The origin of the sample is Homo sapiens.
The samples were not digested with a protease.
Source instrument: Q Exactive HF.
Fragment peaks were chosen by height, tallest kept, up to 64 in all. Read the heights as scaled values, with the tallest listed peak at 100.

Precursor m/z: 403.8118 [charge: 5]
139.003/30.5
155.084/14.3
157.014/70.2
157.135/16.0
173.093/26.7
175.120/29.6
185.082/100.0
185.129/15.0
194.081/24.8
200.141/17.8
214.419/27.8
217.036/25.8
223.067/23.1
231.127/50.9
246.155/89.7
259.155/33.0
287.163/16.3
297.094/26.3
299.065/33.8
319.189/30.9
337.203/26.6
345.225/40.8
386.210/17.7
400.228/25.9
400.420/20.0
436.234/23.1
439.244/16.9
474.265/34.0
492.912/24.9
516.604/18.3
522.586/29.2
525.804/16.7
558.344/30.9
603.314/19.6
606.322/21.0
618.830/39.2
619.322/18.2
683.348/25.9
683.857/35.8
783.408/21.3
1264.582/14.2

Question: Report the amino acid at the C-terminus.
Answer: Arginine, i.e. R.

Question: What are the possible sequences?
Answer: AKHIAEEADRKYEEVAR
Probability correct: 99%
Alternatives: -

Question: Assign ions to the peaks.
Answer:
  175.120 y1 +R
  246.155 y2 +A
  345.225 y3 +V
  474.265 y4 +E
  603.314 y5 +E
  618.830 y10^2
  683.348 y11^2 +E
  522.586 y13^3 +AE
  200.141 b2 +AK
  337.203 b3 +H
  319.189 b3-H2O